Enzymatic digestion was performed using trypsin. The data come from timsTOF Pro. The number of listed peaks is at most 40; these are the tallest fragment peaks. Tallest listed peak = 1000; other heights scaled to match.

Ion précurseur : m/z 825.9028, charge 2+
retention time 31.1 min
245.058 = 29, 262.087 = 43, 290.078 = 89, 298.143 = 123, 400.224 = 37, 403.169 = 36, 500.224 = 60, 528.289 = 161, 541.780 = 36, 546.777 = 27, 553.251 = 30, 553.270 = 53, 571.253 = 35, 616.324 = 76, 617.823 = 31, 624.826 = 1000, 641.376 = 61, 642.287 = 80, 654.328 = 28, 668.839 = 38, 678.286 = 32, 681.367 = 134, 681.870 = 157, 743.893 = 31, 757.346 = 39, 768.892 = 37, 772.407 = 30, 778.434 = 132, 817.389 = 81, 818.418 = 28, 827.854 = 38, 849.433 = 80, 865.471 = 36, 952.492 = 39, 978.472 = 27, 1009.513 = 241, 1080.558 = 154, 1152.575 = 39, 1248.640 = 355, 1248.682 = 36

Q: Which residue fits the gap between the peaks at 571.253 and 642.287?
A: The gap comes to 71.034. The residue that fits is alanine (A), residue mass 71.037.

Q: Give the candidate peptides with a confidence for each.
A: DC(+71.04)LPAAGSSHLQQPR
Match confidence: very high, 99%

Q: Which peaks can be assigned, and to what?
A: 624.826 -> y12^2+; 1248.640 -> y12; 1009.513 -> y9; 528.289 -> y4; 681.870 -> y13^2+ 13C; 1080.558 -> y10; 681.367 -> y13^2+; 778.434 -> y6; 290.078 -> b2; 817.389 -> precursor-NH3^2+; 642.287 -> b6; 616.324 -> y12-NH3^2+; 641.376 -> y5; 500.224 -> b4; 262.087 -> a2; 952.492 -> y8; 400.224 -> y3; 403.169 -> b3; 865.471 -> y7; 571.253 -> b5; 553.251 -> b5-H2O

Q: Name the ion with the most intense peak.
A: The signal at m/z 624.826 is annotated y12^2+: the last 12 residues (PAAGSSHLQQPR), charge 2+.

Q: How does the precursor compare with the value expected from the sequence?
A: -2.0 ppm, based on a calculated m/z of 825.9045.